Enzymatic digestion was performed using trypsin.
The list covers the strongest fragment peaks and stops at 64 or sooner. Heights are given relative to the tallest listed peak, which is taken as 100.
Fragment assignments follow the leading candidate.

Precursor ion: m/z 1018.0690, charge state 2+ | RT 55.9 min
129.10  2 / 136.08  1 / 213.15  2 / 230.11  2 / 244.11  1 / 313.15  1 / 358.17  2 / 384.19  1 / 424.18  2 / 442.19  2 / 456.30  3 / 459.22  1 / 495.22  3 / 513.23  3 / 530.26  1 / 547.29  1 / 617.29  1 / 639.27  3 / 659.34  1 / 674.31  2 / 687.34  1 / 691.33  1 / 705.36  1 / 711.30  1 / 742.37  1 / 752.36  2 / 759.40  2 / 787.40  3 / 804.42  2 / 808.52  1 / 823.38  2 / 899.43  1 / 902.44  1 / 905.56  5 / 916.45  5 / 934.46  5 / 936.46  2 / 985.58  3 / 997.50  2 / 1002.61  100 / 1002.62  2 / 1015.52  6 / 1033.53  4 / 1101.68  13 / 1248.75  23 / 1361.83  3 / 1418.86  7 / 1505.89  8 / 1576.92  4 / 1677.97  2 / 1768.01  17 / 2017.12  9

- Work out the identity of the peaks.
  230.11 is b(2) | 358.17 is b(4) | 442.19 is b(5)-NH3 | 456.30 is y(4) | 459.22 is b(5) | 513.23 is b(6)-NH3 | 530.26 is b(6) | 617.29 is b(7) | 674.31 is b(8) | 759.40 is a(9) | 787.40 is b(9) | 905.56 is y(9) | 916.45 is b(10)-H2O | 934.46 is b(10) | 985.58 is y(10)-NH3 | 1002.61 is y(10) | 1015.52 is b(11)-H2O | 1033.53 is b(11) | 1101.68 is y(11) | 1248.75 is y(12) | 1361.83 is y(13) | 1418.86 is y(14) | 1505.89 is y(15) | 1576.92 is y(16) | 1677.97 is y(17)

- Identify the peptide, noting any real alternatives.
  QTGATASGIFVPPPIAAPAIR
Confidence in the match: 99%

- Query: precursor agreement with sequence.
  Using the theoretical m/z of 1018.0704, one obtains an error of -1.4 ppm.

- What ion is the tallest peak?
  mz=1002.61; ion=y(10); description=the last 10 residues (PPPIAAPAIR), charge 1+